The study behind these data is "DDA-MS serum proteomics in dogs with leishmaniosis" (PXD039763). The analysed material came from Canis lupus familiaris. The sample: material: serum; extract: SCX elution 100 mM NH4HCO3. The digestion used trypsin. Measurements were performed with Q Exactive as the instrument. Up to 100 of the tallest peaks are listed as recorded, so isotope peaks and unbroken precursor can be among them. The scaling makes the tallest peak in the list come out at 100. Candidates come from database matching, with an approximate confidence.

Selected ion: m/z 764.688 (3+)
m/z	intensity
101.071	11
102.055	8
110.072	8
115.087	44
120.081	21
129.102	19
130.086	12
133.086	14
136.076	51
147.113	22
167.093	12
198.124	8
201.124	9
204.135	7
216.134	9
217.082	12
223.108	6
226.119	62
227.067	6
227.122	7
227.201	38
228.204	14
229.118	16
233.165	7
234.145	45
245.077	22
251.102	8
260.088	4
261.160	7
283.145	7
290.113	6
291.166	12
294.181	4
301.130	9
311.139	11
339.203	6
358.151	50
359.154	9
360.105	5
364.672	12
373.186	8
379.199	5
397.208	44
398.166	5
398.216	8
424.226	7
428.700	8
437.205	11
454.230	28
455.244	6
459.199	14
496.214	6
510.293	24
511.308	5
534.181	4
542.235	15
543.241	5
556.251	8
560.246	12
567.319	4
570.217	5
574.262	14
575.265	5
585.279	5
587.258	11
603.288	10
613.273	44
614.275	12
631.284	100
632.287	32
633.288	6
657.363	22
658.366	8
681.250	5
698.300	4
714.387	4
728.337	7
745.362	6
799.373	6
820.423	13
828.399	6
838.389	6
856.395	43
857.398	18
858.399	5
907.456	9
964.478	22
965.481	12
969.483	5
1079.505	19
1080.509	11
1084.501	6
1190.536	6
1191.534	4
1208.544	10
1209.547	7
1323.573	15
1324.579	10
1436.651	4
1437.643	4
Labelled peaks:
* 147.113 = y1 +K
* 234.145 = y2 +S
* 397.208 = y3 +Y
* 510.293 = y4 +L
* 657.363 = y5 +F
* 820.423 = y6 +Y
* 907.456 = y7 +S
* 454.230 = y7++
* 964.478 = y8 +G
* 1079.505 = y9 +D
* 1208.544 = y10 +E
* 1323.573 = y11 +D
* 1436.651 = y12 +L
* 358.151 = b2 +[+57.0215]-YH
* 459.199 = b3 +T
* 560.246 = b4 +T
* 631.284 = b5 +A
* 728.337 = b6 +P
* 364.672 = b6++
* 856.395 = b7 +Q
* 428.700 = b7++
* 969.483 = b8 +L
* 1084.501 = b9 +D
* 129.102 = y1-H2O
* 130.086 = y1-NH3
* 216.134 = y2-H2O
* 379.199 = y3-H2O
* 1190.536 = y10-H2O
* 542.235 = b4-H2O
* 613.273 = b5-H2O
* 838.389 = b7-H2O
* 603.288 = a5
* 828.399 = a7
* 198.124 = internal PQ-CO
* 201.124 = internal LD-CO
* 217.082 = internal DE-CO
* 223.108 = internal SY-CO
* 226.119 = internal PQ
* 227.067 = internal DE-H2O
* 229.118 = internal LD
* 233.165 = internal FL-CO
* 245.077 = internal DE
* 251.102 = internal SY
* 260.088 = internal DGS
* 261.160 = internal FL
* 283.145 = internal YF-CO
* 311.139 = internal YF
* 339.203 = internal PQL
* 360.105 = internal DED
* 424.226 = internal YFL
* 698.300 = internal PQLDED
* 101.071 = Imm-Q
* 102.055 = Imm-E
* 110.072 = Imm-H
* 120.081 = Imm-F
* 136.076 = Imm-Y
* 227.122 = internal PQ iso1
* 359.154 = b2 iso1
* 543.241 = b4-H2O iso1
* 614.275 = b5-H2O iso1
* 632.287 = b5 iso1
* 633.288 = b5 iso2
* 658.366 = y5 iso1
* 857.398 = b7 iso1
* 858.399 = b7 iso2
* 965.481 = y8 iso1
* 1080.509 = y9 iso1
* 1191.534 = y10-H2O iso1
* 1209.547 = y10 iso1
* 1324.579 = y11 iso1
* 1437.643 = y12 iso1
Suggested sequence: [+57.0215]-YHTTAPQLDEDGSYFLYSK - low; alternatively YH[+57.0215]TTAPQLDEDGSYFLYSK - very low
The fragments leave the site open.
Measured neutral mass: 2291.042 Da